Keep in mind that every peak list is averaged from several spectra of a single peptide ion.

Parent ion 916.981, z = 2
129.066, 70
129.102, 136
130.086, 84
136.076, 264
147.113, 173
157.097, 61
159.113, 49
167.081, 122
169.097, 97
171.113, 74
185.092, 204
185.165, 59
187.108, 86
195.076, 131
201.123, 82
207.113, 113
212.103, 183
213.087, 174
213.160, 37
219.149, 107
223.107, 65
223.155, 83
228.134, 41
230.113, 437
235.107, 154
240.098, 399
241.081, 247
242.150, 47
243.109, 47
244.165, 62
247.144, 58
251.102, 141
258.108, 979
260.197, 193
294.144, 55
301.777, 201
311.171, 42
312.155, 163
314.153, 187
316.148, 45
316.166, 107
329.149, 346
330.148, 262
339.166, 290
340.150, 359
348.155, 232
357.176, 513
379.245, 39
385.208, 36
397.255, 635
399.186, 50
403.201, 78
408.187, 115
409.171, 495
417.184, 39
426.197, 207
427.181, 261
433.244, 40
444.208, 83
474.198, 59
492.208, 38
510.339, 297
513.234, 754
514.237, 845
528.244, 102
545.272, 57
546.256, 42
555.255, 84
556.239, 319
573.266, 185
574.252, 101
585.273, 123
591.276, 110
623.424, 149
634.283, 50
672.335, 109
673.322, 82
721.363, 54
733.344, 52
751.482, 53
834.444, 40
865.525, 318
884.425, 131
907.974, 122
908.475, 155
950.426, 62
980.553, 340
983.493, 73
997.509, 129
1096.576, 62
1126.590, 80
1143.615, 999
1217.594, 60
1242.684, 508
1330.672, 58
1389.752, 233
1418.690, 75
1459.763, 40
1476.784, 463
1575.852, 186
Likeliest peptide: QEVSFVYDNQLLHLK (firm, 99%)
Calculated monoisotopic mass: 1831.9468 Da
Explained intensity: 60%
Species: Escherichia coli
Order not fixed by the main ion series: Q1-E2
Marked peaks:
| m/z | ion |
|---|---|
| 147.113 | y(1) |
| 260.197 | y(2) |
| 397.255 | y(3) |
| 510.339 | y(4) |
| 623.424 | y(5) |
| 751.482 | y(6) |
| 865.525 | y(7) |
| 980.553 | y(8) |
| 1143.615 | y(9) |
| 1242.684 | y(10) |
| 1389.752 | y(11) |
| 1476.784 | y(12) |
| 1575.852 | y(13) |
| 258.108 | b(2) |
| 357.176 | b(3) |
| 444.208 | b(4) |
| 591.276 | b(5) |
| 129.102 | y(1)-H2O |
| 130.086 | y(1)-NH3 |
| 379.245 | y(3)-H2O |
| 1126.590 | y(9)-NH3 |
| 1459.763 | y(12)-NH3 |
| 240.098 | b(2)-H2O |
| 241.081 | b(2)-NH3 |
| 339.166 | b(3)-H2O |
| 340.150 | b(3)-NH3 |
| 426.197 | b(4)-H2O |
| 427.181 | b(4)-NH3 |
| 573.266 | b(5)-H2O |
| 574.252 | b(5)-NH3 |
| 672.335 | b(6)-H2O |
| 673.322 | b(6)-NH3 |
| 950.426 | b(8)-H2O |
| 1418.690 | b(12)-H2O |
| 230.113 | a(2) |
| 907.974 | precursor-H2O 2+ |
| 908.475 | precursor-NH3 2+ |
| 159.113 | int(VS-CO) |
| 169.097 | int(VS-H2O) |
| 187.108 | int(VS) |
| 207.113 | int(SF-CO) |
| 219.149 | int(FV-CO) |
| 235.107 | int(SF) |
| 242.150 | int(QL) |
| 243.109 | int(NQ) |
| 247.144 | int(FV) |
| 316.148 | int(EVS) |
| 433.244 | int(VSFV) |
| 492.208 | int(VYDN) |
| 136.076 | immonium Y |

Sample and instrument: This sample is of Escherichia coli origin. Acquired with HCD fragmentation.